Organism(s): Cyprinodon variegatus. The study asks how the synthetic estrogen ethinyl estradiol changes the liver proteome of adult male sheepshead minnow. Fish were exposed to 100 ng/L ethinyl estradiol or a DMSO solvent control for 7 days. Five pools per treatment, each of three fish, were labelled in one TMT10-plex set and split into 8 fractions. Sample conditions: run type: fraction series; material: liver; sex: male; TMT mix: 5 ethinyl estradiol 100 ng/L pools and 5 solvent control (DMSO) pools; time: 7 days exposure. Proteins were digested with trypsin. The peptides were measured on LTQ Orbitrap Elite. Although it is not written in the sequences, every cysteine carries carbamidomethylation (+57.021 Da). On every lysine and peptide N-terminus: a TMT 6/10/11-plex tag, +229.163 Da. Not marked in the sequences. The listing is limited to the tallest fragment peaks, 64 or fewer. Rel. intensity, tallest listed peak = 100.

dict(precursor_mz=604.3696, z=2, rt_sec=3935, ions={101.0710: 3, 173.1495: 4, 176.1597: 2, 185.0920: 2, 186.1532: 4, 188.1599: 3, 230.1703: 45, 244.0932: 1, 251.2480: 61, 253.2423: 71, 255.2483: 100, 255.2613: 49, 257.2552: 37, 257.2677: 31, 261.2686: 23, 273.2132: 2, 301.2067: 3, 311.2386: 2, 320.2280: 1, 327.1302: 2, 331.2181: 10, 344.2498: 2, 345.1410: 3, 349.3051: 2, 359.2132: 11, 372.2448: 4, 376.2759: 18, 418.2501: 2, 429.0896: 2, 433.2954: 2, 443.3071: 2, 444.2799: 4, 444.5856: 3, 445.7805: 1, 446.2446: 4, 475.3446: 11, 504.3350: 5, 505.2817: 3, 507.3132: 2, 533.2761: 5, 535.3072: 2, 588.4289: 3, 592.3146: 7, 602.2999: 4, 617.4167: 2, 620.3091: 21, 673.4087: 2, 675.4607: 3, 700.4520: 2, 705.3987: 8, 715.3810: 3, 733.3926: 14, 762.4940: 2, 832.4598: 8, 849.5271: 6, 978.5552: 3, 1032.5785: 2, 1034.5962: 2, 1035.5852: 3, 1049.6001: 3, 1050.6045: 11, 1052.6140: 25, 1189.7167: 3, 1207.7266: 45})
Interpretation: ESSSIVK - confident, 99%
Chemical formula: C47[13C]8H96N10[15N]2O17 | Calculated mass: 1206.7225 Da | Bonds covered: 6 of 6 | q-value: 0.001 | Precursor neutral mass: 1206.725 Da | Residues whose order the peaks leave open: none
What each peak is:
| m/z | ion |
|---|---|
| 230.17 | cleaved tag |
| 331.22 | a1 |
| 359.21 | b1 |
| 376.28 | y1 |
| 418.25 | a2 |
| 446.24 | b2 |
| 475.34 | y2 |
| 505.28 | a3 |
| 533.28 | b3 |
| 588.43 | y3 |
| 592.31 | a4 |
| 602.30 | b4-H2O |
| 620.31 | b4 |
| 675.46 | y4 |
| 705.40 | a5 |
| 715.38 | b5-H2O |
| 733.39 | b5 |
| 762.49 | y5 |
| 832.46 | b6 |
| 849.53 | y6 |
| 1207.73 | prec |